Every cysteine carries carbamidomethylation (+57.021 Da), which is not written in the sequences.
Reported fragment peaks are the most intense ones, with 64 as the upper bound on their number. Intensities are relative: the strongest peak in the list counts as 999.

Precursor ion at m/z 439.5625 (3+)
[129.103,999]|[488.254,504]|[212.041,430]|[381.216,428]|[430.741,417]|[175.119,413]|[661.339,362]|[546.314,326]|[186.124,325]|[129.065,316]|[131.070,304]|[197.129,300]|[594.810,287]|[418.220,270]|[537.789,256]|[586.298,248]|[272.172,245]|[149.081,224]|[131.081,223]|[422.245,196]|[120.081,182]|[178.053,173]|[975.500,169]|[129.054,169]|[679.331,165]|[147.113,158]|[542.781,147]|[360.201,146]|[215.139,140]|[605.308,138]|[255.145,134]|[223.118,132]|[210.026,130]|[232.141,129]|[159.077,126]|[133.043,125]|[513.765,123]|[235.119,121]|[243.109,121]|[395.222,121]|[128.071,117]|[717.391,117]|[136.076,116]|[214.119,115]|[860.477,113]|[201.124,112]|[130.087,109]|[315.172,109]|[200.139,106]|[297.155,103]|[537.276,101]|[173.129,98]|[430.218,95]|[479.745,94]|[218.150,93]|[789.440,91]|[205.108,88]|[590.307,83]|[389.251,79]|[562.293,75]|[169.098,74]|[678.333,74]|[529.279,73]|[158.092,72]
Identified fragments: y8++ (488.25) | y7++ (430.74) | y1 (175.12) | y5 (661.34) | y4 (546.31) | b2 (129.07) | y10++ (594.81) | y3 (418.22) | y9++ (537.79) | y10-NH3++ (586.30) | y8 (975.50) | y2 (232.14) | b3 (243.11) | y6++ (395.22) | y7 (860.48) | y8-NH3++ (479.75) | y6 (789.44) | y1-NH3 (158.09)
Best candidate: GANVDAKDKWGR 99%
Mods: none
Calculated mass: 1315.6633 Da
Bond coverage: 10 of 11
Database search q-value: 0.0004
From protein: Serine/threonine-protein phosphatase 6 regulatory ankyrin repeat subunit A (Ankrd28, Q505D1)
Residues: 676-687
Organism: Mus musculus
Neutral mass: 1315.666 Da
Residues whose order the peaks leave open: G1-A2

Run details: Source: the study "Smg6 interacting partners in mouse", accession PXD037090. The sample originates from Mus musculus. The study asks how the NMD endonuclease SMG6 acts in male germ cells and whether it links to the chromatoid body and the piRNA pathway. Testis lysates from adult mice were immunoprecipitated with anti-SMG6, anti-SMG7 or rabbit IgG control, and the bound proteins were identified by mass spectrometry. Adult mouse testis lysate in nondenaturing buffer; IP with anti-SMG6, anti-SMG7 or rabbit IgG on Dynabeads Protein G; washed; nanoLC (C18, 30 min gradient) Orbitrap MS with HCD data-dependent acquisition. Sample details: material: testis lysate; treatment: immunoprecipitation with anti-SMG7. The proteins underwent trypsin digestion. Acquisition: HCD on LTQ Orbitrap Elite.